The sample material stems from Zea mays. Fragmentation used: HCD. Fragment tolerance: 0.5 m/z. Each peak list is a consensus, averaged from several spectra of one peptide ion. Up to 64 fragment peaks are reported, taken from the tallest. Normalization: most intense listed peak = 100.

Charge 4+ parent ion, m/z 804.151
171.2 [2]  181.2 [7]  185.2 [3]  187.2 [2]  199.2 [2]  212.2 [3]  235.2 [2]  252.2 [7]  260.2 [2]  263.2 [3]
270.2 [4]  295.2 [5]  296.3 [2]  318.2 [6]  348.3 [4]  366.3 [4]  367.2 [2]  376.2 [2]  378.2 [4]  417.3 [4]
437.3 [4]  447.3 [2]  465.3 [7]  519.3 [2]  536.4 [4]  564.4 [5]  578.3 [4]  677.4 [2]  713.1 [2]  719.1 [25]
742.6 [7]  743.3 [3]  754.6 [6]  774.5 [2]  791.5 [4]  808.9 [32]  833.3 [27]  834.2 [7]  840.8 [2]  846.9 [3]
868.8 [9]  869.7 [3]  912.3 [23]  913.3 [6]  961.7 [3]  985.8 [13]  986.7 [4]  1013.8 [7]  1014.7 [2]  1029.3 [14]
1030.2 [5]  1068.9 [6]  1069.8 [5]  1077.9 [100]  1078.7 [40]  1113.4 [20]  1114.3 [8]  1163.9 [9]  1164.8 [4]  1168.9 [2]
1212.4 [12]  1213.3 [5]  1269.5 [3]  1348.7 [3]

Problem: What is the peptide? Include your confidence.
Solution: VSDDFINPTAPSFSAPSRPTNEEPARPSVK, probability 99%

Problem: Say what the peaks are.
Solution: b2 = 187.2 | b4 = 417.3 | b5 = 564.4 | b6 = 677.4 | y20 3+ = 719.1 | y7 = 754.6 | b7 = 791.5 | y23 3+ = 808.9 | y15 2+ = 833.3 | y16 2+ = 868.8 | y17 2+ = 912.3 | y18 2+ = 985.8 | y19 2+ = 1029.3 | y20 2+ = 1077.9 | y21 2+ = 1113.4 | y22 2+ = 1163.9 | y23 2+ = 1212.4

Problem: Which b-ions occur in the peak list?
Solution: b2, b4, b5, b6 and b7.